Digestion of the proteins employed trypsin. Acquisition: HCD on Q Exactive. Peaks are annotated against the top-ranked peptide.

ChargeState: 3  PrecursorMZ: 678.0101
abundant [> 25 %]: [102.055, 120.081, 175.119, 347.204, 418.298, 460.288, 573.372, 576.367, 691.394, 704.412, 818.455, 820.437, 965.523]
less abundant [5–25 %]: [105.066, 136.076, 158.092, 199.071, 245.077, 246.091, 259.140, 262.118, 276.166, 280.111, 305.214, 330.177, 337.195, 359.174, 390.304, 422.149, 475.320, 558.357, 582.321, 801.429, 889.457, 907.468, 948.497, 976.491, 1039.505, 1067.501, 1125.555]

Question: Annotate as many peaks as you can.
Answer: 120.08 -> imm F, 691.39 -> b4, 460.29 -> y4, 573.37 -> y5, 818.46 -> y7, 175.12 -> y1, 820.44 -> b5, 418.30 -> b1, 965.52 -> y8, 704.41 -> y6, 347.20 -> y3, 576.37 -> b3, 102.06 -> imm E, 475.32 -> b2, 889.46 -> b6-18, 907.47 -> b6, 262.12 -> internal FN, 276.17 -> y2, 259.14 -> y2-17, 245.08 -> internal DE, 305.21 -> tag ion, 246.09 -> internal NM, 359.17 -> internal NMI, 1067.50 -> b7, 1125.56 -> y9, 558.36 -> b3-18, 422.15 -> internal C[Carbamidomethyl]FN, 390.30 -> a1, 158.09 -> y1-17, 330.18 -> y3-17, 948.50 -> y8-17, 801.43 -> y7-17, 1039.51 -> a7

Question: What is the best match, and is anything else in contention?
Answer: [TMTpro]-LGTDESC[Carbamidomethyl]FNMILATR (very strong)